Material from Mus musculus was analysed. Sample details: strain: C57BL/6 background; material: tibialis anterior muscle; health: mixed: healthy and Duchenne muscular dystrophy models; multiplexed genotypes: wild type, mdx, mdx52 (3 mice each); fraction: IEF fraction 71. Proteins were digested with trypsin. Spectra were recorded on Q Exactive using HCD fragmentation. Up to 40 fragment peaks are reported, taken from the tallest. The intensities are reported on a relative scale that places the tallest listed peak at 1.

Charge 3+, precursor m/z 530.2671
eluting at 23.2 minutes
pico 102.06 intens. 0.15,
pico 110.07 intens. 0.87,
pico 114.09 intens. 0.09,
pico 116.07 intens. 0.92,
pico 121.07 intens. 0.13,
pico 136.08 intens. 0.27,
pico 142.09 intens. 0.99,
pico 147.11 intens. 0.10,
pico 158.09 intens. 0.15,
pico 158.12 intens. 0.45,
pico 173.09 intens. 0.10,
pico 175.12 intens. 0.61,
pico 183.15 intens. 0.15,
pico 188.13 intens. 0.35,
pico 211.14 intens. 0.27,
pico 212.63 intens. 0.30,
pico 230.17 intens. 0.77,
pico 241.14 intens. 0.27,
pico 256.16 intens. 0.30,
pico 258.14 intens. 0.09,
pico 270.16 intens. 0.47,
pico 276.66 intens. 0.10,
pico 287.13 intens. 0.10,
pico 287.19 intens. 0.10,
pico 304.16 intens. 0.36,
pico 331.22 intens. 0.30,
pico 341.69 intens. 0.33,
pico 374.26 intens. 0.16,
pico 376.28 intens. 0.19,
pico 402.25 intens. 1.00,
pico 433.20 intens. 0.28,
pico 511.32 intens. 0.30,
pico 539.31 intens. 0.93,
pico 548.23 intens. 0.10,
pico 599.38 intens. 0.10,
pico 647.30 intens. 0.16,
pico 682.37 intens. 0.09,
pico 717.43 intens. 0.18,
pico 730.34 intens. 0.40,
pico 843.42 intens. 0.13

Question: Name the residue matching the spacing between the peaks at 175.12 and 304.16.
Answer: It works out to 129.04, which fits glutamate (E) (residue mass 129.04).

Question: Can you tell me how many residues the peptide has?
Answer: It contains 11 residues.

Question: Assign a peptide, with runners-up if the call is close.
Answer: [TMT6plex]-TAHE[Methyl]IM[Oxidation]VDEER [90%]

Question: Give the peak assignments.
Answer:
y1: 175.12
y2: 304.16
y3: 433.20
y4: 548.23
y5: 647.30
b1: 331.22
b2: 402.25
b3: 539.31
b3^2: 270.16
b4: 682.37
b4^2: 341.69
y1-NH3: 158.09
y2-NH3: 287.13
y6-CH4SO: 730.34
y7-CH4SO: 843.42
a2: 374.26
a3: 511.32
imm E: 102.06
imm H: 110.07
cleaved tag: 230.17

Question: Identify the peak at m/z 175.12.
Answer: m/z 175.12 = y1; the last residue (R), charge 1+.

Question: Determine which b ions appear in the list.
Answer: b1, b2, b3 and b4.